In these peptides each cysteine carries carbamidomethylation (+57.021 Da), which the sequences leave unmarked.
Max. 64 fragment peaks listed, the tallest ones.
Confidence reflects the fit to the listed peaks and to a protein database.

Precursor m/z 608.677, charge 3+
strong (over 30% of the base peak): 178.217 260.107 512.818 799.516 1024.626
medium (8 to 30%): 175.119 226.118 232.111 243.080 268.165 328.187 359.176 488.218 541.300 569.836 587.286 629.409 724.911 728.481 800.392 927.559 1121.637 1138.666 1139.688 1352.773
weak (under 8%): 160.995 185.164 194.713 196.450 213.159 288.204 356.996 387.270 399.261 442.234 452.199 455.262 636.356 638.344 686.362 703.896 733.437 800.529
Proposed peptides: {"VCVLDVNPQAVK[GG]VLR": "confident"}
Modifications: a diglycine remnant of ubiquitin on K12
Monoisotopic mass: 1823.0087 Da
Cleavages seen: 13 of 14
Protein match: MAGUK p55 subfamily member 2 (MPP2, Q14168)
Position in protein: 467-481
Taxon: Homo sapiens
Precursor neutral mass: 1823.009 Da
Order taken from the database: V1-C2
Peak annotations:
m/z 175.119: y1
m/z 288.204: y2
m/z 387.270: y3
m/z 629.409: y4
m/z 728.481: y5
m/z 799.516: y6
m/z 927.559: y7
m/z 1024.626: y8
m/z 512.818: y8²⁺
m/z 1138.666: y9
m/z 569.836: y9²⁺
m/z 1352.773: y11
m/z 733.437: y12²⁺
m/z 260.107: b2
m/z 359.176: b3
m/z 587.286: b5
m/z 686.362: b6
m/z 800.392: b7
m/z 1121.637: y9-NH3
m/z 724.911: y12-NH3²⁺
m/z 232.111: a2
m/z 185.164: int VL-CO
m/z 213.159: int VL
m/z 226.118: int PQ
m/z 328.187: int VLD
m/z 488.218: int CVLD

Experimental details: The sample material stems from Homo sapiens. Sample conditions: strain: HEK293T; material: cells; extract: K-ε-GG ubiquitin remnant peptide enrichment. The peptides come from proteins digested with trypsin. Acquisition: HCD on Orbitrap Fusion Lumos.